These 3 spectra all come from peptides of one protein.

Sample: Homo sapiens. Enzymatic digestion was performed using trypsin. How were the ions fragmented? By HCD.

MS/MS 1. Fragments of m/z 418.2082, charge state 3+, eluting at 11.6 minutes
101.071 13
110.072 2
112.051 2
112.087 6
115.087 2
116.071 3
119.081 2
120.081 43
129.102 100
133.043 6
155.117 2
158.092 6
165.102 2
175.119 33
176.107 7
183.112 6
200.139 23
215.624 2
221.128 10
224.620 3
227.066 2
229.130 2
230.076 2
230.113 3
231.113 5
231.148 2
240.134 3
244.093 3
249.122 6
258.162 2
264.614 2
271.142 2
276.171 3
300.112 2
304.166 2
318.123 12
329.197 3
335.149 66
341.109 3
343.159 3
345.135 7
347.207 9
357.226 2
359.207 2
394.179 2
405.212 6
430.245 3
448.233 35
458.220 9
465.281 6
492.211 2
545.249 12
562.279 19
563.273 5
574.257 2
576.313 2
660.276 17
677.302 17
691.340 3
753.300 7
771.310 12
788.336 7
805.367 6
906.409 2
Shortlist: {"AKFTQDNLC(+57.02)R": "firm, 98%"}
Identified fragments:
101.071 13 imm. Q
110.072 2 n/a
112.051 2 n/a
112.087 6 imm. R-NH3
115.087 2 n/a
116.071 3 n/a
119.081 2 n/a
120.081 43 imm. F
129.102 100 n/a
133.043 6 imm. C(cam)
155.117 2 n/a
158.092 6 y1-NH3
165.102 2 b3-H2O++
175.119 33 y1
176.107 7 n/a
183.112 6 b2-NH3
200.139 23 b2
215.624 2 b4-H2O++
221.128 10 internal FT-CO
224.620 3 y3++
227.066 2 n/a
229.130 2 n/a
230.076 2 internal DN
230.113 3 internal TQ
231.113 5 internal FT-H2O
231.148 2 n/a
240.134 3 n/a
244.093 3 internal QD
249.122 6 internal FT
258.162 2 n/a
264.614 2 n/a
271.142 2 n/a
276.171 3 internal KF
300.112 2 n/a
304.166 2 n/a
318.123 12 y2-NH3
329.197 3 b3-H2O
335.149 66 y2
341.109 3 n/a
343.159 3 internal DNL
345.135 7 n/a
347.207 9 b3
357.226 2 n/a
359.207 2 n/a
394.179 2 y6-H2O++
405.212 6 n/a
430.245 3 b4-H2O
448.233 35 y3
458.220 9 n/a
465.281 6 n/a
492.211 2 internal FTQD
545.249 12 y4-NH3
562.279 19 y4
563.273 5 n/a
574.257 2 n/a
576.313 2 b5
660.276 17 y5-NH3
677.302 17 y5
691.340 3 b6
753.300 7 n/a
771.310 12 n/a
788.336 7 y6-NH3
805.367 6 y6
906.409 2 y7

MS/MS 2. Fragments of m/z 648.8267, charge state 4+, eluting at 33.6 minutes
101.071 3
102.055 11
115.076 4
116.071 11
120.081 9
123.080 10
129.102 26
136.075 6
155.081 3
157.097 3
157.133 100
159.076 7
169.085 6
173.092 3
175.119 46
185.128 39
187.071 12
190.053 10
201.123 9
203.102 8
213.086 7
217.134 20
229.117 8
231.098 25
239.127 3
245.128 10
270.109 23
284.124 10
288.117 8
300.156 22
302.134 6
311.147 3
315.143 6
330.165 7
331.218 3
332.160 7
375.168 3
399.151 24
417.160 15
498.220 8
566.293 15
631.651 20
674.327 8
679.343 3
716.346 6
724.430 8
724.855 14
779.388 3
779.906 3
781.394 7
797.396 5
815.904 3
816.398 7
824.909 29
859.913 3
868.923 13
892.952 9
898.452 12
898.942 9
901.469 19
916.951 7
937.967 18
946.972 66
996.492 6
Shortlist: {"ALDATEVPFSITTDNLQC(+57.02)RERR": "firm, 99%"}
Identified fragments:
101.071 3 imm. Q
102.055 11 imm. E
115.076 4 n/a
116.071 11 n/a
120.081 9 imm. F
123.080 10 n/a
129.102 26 n/a
136.075 6 n/a
155.081 3 internal AT-H2O
157.097 3 n/a
157.133 100 a2
159.076 7 internal DA-CO
169.085 6 n/a
173.092 3 internal AT
175.119 46 y1
185.128 39 b2
187.071 12 internal DA
190.053 10 n/a
201.123 9 internal SI
203.102 8 internal TT
213.086 7 internal TE-H2O
217.134 20 internal PF-CO
229.117 8 internal LD
231.098 25 internal TE
239.127 3 n/a
245.128 10 internal PF
270.109 23 internal DAT-H2O
284.124 10 internal ATE-H2O
288.117 8 internal DAT
300.156 22 b3
302.134 6 internal ATE
311.147 3 n/a
315.143 6 n/a
330.165 7 internal TEV
331.218 3 y2
332.160 7 internal PFS
375.168 3 n/a
399.151 24 n/a
417.160 15 internal DATE
498.220 8 n/a
566.293 15 y8++
631.651 20 y15+++
674.327 8 y10++
679.343 3 n/a
716.346 6 y11-NH3++
724.430 8 n/a
724.855 14 y11++
779.388 3 b8-H2O
779.906 3 n/a
781.394 7 y12++
797.396 5 b8
815.904 3 y13-H2O++
816.398 7 y13-NH3++
824.909 29 y13++
859.913 3 n/a
868.923 13 n/a
892.952 9 n/a
898.452 12 y14++
898.942 9 n/a
901.469 19 n/a
916.951 7 n/a
937.967 18 y15-H2O++
946.972 66 y15++
996.492 6 y16++

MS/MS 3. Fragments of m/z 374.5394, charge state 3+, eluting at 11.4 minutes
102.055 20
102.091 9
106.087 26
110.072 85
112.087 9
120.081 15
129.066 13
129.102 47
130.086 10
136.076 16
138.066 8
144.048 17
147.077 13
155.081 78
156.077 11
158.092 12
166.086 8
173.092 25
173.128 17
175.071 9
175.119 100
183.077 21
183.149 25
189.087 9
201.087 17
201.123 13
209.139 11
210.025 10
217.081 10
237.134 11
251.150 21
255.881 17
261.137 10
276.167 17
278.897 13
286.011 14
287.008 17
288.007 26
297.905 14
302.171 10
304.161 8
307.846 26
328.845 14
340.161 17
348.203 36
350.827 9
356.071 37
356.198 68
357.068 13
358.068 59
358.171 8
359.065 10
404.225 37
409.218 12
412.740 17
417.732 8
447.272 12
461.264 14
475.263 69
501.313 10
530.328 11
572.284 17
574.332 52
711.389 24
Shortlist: {"EAPLHVAQTR": "firm, 99%"}
Identified fragments:
102.055 20 a1
102.091 9 n/a
106.087 26 n/a
110.072 85 imm. H
112.087 9 imm. R-NH3
120.081 15 n/a
129.066 13 n/a
129.102 47 n/a
130.086 10 n/a
136.076 16 n/a
138.066 8 n/a
144.048 17 n/a
147.077 13 n/a
155.081 78 n/a
156.077 11 n/a
158.092 12 y1-NH3
166.086 8 n/a
173.092 25 a2
173.128 17 n/a
175.071 9 n/a
175.119 100 y1
183.077 21 b2-H2O
183.149 25 n/a
189.087 9 n/a
201.087 17 b2
201.123 13 n/a
209.139 11 internal HV-CO
210.025 10 n/a
217.081 10 n/a
237.134 11 internal HV
251.150 21 internal LH
255.881 17 n/a
261.137 10 n/a
276.167 17 y2
278.897 13 n/a
286.011 14 n/a
287.008 17 n/a
288.007 26 n/a
297.905 14 n/a
302.171 10 n/a
304.161 8 n/a
307.846 26 y8+++
328.845 14 n/a
340.161 17 n/a
348.203 36 internal PLH
350.827 9 n/a
356.071 37 n/a
356.198 68 y6++
357.068 13 n/a
358.068 59 n/a
358.171 8 n/a
359.065 10 n/a
404.225 37 y3
409.218 12 n/a
412.740 17 y7++
417.732 8 n/a
447.272 12 internal PLHV
461.264 14 y8++
475.263 69 y4
501.313 10 n/a
530.328 11 n/a
572.284 17 n/a
574.332 52 y5
711.389 24 y6

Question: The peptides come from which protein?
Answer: Tektin-4 (TEKT4, Q8WW24).

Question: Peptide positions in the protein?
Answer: ALDATEVPFSITTDNLQCRERR (129-150), AKFTQDNLCR (246-255), EAPLHVAQTR (335-344).

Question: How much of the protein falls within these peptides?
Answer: 42 of the 435 residues, or 10%.